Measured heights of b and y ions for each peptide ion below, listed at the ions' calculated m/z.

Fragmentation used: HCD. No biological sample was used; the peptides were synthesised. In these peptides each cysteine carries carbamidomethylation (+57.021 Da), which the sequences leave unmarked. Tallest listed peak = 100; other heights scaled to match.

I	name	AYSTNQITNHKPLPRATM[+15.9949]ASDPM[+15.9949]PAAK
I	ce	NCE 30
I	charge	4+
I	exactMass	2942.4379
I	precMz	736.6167
Peak m/z | relative abundance | annotation
147.11 | 6.6 | y1
218.15 | 5.5 | y2
235.11 | 64.6 | b2
322.14 | 14.3 | b3
386.24 | 19.1 | y4
630.33 | 66.1 | y6
678.34 | 30.8 | b12^2
722.70 | 7.9 | y20^3
738.35 | 6.0 | y14^2
760.39 | 17.7 | y21^3
772.05 | 4.2 | b21^3
803.08 | 9.2 | y22^3
841.09 | 24.2 | y23^3
843.42 | 37.5 | y16^2
861.46 | 5.1 | b15^2
874.78 | 25.5 | y24^3
903.79 | 100.0 | y25^3
1056.54 | 8.3 | b19^2

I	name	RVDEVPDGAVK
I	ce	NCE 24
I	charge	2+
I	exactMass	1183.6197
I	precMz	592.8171
Peak m/z | relative abundance | annotation
147.11 | 48.4 | y1
246.18 | 29.3 | y2
371.20 | 23.8 | b3
374.24 | 85.5 | y4
434.71 | 11.1 | b8^2
470.23 | 23.9 | b9^2
500.25 | 13.8 | b4
586.32 | 23.8 | y6
599.31 | 41.3 | b5
685.39 | 11.9 | y7
811.39 | 98.2 | b7
814.43 | 19.6 | y8
868.42 | 24.6 | b8
939.45 | 100.0 | b9
1038.52 | 90.4 | b10

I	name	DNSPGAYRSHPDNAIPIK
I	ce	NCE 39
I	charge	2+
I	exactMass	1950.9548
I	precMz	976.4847
Peak m/z | relative abundance | annotation
147.11 | 58.0 | y1
230.08 | 42.8 | b2
260.20 | 33.6 | y2
317.11 | 10.8 | b3
357.25 | 100.0 | y3
470.33 | 5.5 | y4
542.22 | 2.3 | b6
543.24 | 9.1 | b10^2
591.77 | 17.5 | b11^2
649.28 | 17.6 | b12^2
706.30 | 47.6 | b13^2
741.82 | 23.1 | b14^2
798.36 | 3.0 | b15^2
861.38 | 8.4 | b8
867.49 | 3.3 | y8
948.42 | 8.1 | b9
1085.48 | 54.6 | b10
1182.53 | 14.0 | b11
1297.56 | 27.6 | b12
1411.60 | 6.7 | b13
1482.64 | 13.7 | b14
1595.72 | 5.1 | b15

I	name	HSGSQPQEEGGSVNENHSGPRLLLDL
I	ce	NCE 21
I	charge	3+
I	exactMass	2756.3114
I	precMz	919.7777
Peak m/z | relative abundance | annotation
225.10 | 80.8 | b2
369.15 | 7.3 | b4
497.21 | 63.9 | b5
560.83 | 12.6 | y10^2
617.85 | 9.0 | y11^2
682.37 | 6.3 | y12^2
739.39 | 7.5 | y13^2
762.32 | 8.1 | b15^2
788.93 | 7.1 | y14^2
832.44 | 10.6 | y15^2
839.53 | 7.3 | y7
851.36 | 13.5 | b8
887.87 | 26.6 | b17^2
889.46 | 33.3 | y17^2
896.56 | 13.1 | y8
931.39 | 38.5 | b18^2
953.98 | 16.4 | y18^2
959.90 | 10.7 | b19^2
983.59 | 24.7 | y9
1131.06 | 100.0 | y21^2
1199.56 | 8.9 | b23^2
1238.61 | 8.8 | y23^2
1267.12 | 83.5 | y24^2
1280.55 | 10.9 | b13
1310.63 | 29.8 | y25^2
1363.73 | 8.9 | y12

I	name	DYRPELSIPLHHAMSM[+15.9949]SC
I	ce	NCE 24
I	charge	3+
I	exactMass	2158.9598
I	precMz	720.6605
Peak m/z | relative abundance | annotation
179.05 | 100.0 | y1
266.08 | 62.6 | y2
413.12 | 8.2 | y3
431.21 | 7.9 | b7^2
500.15 | 12.8 | y4
593.74 | 37.9 | y10^2
729.88 | 13.0 | b12^2
765.40 | 16.2 | b13^2
774.38 | 5.7 | b6
830.92 | 41.9 | b14^2
861.41 | 26.7 | b7
874.43 | 14.6 | b15^2
947.95 | 43.5 | b16^2
974.49 | 35.8 | b8
991.47 | 48.0 | b17^2
1186.48 | 21.3 | y10

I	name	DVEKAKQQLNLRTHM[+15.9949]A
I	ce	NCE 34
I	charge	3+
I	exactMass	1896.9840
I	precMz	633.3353
Peak m/z | relative abundance | annotation
215.10 | 100.0 | b2
237.09 | 55.8 | y2
344.15 | 24.4 | b3
374.15 | 8.7 | y3
400.22 | 6.9 | b7^2
429.72 | 5.9 | y7^2
464.25 | 8.6 | b8^2
472.24 | 9.7 | b4
475.20 | 6.0 | y4
486.26 | 7.4 | y8^2
543.28 | 36.0 | b5
550.29 | 14.8 | y9^2
577.81 | 5.2 | b10^2
614.32 | 11.3 | y10^2
631.30 | 17.6 | y5
671.37 | 9.3 | b6
678.36 | 48.7 | y11^2
712.40 | 5.8 | b12^2
713.88 | 65.9 | y12^2
744.38 | 18.7 | y6
762.93 | 8.9 | b13^2
777.93 | 41.9 | y13^2
799.43 | 8.4 | b7
831.46 | 64.6 | b14^2
842.45 | 51.9 | y14^2
858.43 | 51.6 | y7
927.49 | 4.3 | b8
971.51 | 21.6 | y8
1099.57 | 11.8 | y9
1227.63 | 7.2 | y10

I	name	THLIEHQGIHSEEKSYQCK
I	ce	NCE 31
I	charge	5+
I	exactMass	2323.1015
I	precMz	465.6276
Peak m/z | relative abundance | annotation
147.11 | 31.9 | y1
239.11 | 100.0 | b2
299.64 | 5.9 | y4^2
307.14 | 37.2 | y2
352.20 | 46.7 | b3
366.20 | 13.4 | b6^2
389.54 | 24.2 | b10^3
407.20 | 11.5 | y6^2
432.53 | 15.6 | y10^3
435.20 | 24.1 | y3
458.74 | 35.9 | b8^2
461.57 | 8.8 | b12^3
471.72 | 21.7 | y7^2
489.23 | 13.6 | y12^3
515.28 | 8.5 | b9^2
531.92 | 12.1 | y13^3
536.24 | 12.6 | y8^2
576.29 | 8.4 | b15^3
577.60 | 40.6 | y14^3
579.76 | 56.5 | y9^2
594.32 | 15.4 | b5
598.27 | 28.2 | y4
620.62 | 23.8 | y15^3
648.29 | 17.7 | y10^2
658.31 | 20.3 | y16^3
685.30 | 48.9 | y5
731.38 | 9.9 | b6
733.34 | 11.4 | y12^2
797.37 | 9.2 | y13^2

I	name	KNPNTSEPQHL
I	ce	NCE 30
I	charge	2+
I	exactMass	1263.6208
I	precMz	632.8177
Peak m/z | relative abundance | annotation
243.15 | 31.2 | b2
269.16 | 40.5 | y2
494.27 | 43.2 | y4
511.75 | 28.8 | y9^2
567.27 | 26.9 | b10^2
568.77 | 10.4 | y10^2
623.31 | 4.4 | y5
710.35 | 11.0 | y6
771.36 | 16.3 | b7
811.39 | 9.4 | y7
925.44 | 5.6 | y8
996.47 | 28.9 | b9
1022.49 | 100.0 | y9
1136.53 | 11.5 | y10

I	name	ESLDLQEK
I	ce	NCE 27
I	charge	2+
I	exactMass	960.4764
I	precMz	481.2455
Peak m/z | relative abundance | annotation
147.11 | 9.0 | y1
217.08 | 6.9 | b2
259.15 | 1.1 | y4^2
276.16 | 18.2 | y2
316.67 | 0.6 | y5^2
373.21 | 14.1 | y6^2
404.21 | 25.0 | y3
416.72 | 1.6 | y7^2
445.19 | 0.7 | b4
517.30 | 51.3 | y4
558.28 | 0.2 | b5
632.33 | 100.0 | y5
686.34 | 0.2 | b6
745.41 | 29.0 | y6
832.44 | 8.5 | y7

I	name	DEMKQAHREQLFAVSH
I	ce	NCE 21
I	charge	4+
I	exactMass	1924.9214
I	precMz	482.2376
Peak m/z | relative abundance | annotation
156.08 | 60.8 | y1
243.11 | 16.0 | y2
245.08 | 25.3 | b2
342.18 | 19.5 | y3
413.21 | 59.1 | y4
418.53 | 16.4 | b10^3
456.22 | 81.0 | b11^3
505.25 | 43.0 | b12^3
517.61 | 19.5 | y13^3
528.92 | 21.2 | b13^3
543.79 | 10.7 | y9^2
560.28 | 32.5 | y5
561.29 | 100.0 | y14^3
627.29 | 30.8 | b10^2
683.83 | 66.1 | b11^2
757.36 | 14.2 | b12^2
792.88 | 14.7 | b13^2

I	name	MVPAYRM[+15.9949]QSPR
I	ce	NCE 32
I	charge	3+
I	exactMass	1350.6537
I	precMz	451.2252
Peak m/z | relative abundance | annotation
175.12 | 4.2 | y1
231.12 | 13.3 | b2
272.17 | 4.3 | y2
359.20 | 2.5 | y3
395.70 | 1.7 | y6^2
477.23 | 19.0 | y7^2
487.26 | 3.7 | y4
512.75 | 44.3 | y8^2
561.28 | 100.0 | y9^2
610.81 | 2.8 | y10^2
634.30 | 0.7 | y5